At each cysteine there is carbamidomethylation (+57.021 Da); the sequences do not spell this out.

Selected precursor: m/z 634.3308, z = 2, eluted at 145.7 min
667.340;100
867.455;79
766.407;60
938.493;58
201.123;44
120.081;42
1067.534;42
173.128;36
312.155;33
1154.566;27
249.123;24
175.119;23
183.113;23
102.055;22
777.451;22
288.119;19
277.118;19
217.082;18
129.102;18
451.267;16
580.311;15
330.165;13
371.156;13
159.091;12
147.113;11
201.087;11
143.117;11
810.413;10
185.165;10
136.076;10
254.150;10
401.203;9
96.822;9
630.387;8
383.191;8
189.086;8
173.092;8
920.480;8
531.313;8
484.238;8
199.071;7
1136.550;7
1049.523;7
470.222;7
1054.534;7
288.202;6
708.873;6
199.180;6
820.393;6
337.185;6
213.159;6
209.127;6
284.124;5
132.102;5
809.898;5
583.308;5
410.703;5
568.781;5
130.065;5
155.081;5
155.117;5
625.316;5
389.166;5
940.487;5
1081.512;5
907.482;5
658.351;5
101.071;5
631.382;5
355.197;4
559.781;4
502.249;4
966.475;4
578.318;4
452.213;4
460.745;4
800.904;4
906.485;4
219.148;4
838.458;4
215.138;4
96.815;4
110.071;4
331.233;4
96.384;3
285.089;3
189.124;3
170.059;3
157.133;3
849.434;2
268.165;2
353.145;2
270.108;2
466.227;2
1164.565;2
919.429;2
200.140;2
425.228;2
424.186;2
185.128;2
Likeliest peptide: LSEATVSEYLR, probability 0.99
PTMs: none; Theoretical neutral mass: 1266.6456 Da; Error: +1.2 ppm; Intensity explained: 64%; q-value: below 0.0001
Peak labels: 102.055 imm. E; 136.076 imm. Y; 155.081 int(AT-H2O); 173.092 int(AT); 173.128 a2; 175.119 y1; 183.113 b2-H2O; 189.086 int(SE-CO); 199.071 int(SE-H2O); 201.087 int(EA); 201.123 b2; 217.082 int(SE); 270.108 int(SEA-H2O); 288.119 int(SEA); 288.202 y2; 312.155 b3-H2O; 330.165 b3; 383.191 b4-H2O; 389.166 int(SEAT); 401.203 b4; 425.228 y7-H2O^2; 451.267 y3; 460.745 y8-H2O^2; 484.238 b5-H2O; 502.249 b5; 568.781 y10-H2O^2; 580.311 y4; 583.308 b6-H2O; 667.340 y5; 766.407 y6; 867.455 y7; 920.480 y8-H2O; 938.493 y8; 1049.523 y9-H2O; 1067.534 y9; 1136.550 y10-H2O; 1154.566 y10

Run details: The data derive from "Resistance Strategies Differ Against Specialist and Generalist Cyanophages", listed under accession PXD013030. Sample details: organism: Synechococcus; treatment: cyanophage infection. The protease used was trypsin. Spectra were acquired by HCD fragmentation; the instrument was Q Exactive.